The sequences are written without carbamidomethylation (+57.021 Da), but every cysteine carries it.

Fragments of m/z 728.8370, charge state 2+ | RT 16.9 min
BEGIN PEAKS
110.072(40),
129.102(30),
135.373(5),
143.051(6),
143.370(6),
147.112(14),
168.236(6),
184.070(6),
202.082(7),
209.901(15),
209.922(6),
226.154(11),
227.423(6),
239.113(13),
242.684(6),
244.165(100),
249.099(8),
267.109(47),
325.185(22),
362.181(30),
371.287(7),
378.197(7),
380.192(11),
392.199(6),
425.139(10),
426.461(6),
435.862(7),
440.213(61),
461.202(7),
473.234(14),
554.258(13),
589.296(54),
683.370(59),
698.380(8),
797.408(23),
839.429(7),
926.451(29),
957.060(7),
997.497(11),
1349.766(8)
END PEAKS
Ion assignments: 244.165: y2, 440.213: internal PLND, 683.370: y6, 129.102: y1-18, 926.451: y8, 797.408: y7, 325.185: internal NPL, 147.112: y1, 473.234: y4, 997.497: y9, 226.154: y2-18, 202.082: b3, 184.070: b3-18
Proposed sequence: GSGGSNAENPLNDPK
Conf.: 0.99
Modifications: none
Molecular formula: C58H93N19O25
Mass error: +0.3 ppm
Intensity explained: 52%
Bonds covered: 8 of 14
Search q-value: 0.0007

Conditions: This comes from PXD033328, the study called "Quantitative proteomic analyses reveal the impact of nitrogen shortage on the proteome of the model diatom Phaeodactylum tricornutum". The sample is from Phaeodactylum tricornutum. Cleaved with trypsin. MS2 spectra: HCD, acquired on Q Exactive HF.